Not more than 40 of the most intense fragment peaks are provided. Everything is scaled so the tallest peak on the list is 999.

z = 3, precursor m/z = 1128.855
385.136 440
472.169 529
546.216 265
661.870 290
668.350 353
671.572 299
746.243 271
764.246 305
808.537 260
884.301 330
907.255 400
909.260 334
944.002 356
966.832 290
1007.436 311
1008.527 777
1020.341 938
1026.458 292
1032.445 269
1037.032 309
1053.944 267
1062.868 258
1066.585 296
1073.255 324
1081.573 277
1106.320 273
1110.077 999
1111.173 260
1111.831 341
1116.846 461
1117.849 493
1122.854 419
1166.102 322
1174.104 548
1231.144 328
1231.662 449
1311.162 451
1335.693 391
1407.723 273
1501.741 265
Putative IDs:
1. [Carbamidomethyl]-ESESC[Carbamidomethyl]DC[Carbamidomethyl]LQGFQLTHSLGGGTGSGMGTLLISK 0.40
Observed mass: 3383.543 Da
Peak identities: 385.136 [b3-H2O] | 472.169 [b4-H2O] | 668.350 [y15++] | 907.255 [b7-H2O] | 944.002 [y20++] | 1020.341 [b8-H2O] | 1053.944 [b18++] | 1081.573 [y22++] | 1110.077 [y23++] | 1122.854 [precursor-H2O+++] | 1174.104 [y24++] | 1335.693 [y15]

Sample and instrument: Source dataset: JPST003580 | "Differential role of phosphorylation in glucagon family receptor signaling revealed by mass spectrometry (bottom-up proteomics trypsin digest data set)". Biological source: Homo sapiens. Sample conditions: strain: FreeStyle 293-F; material: cells; treatment: vehicle (DMSO); time: 10 min. Digested with trypsin.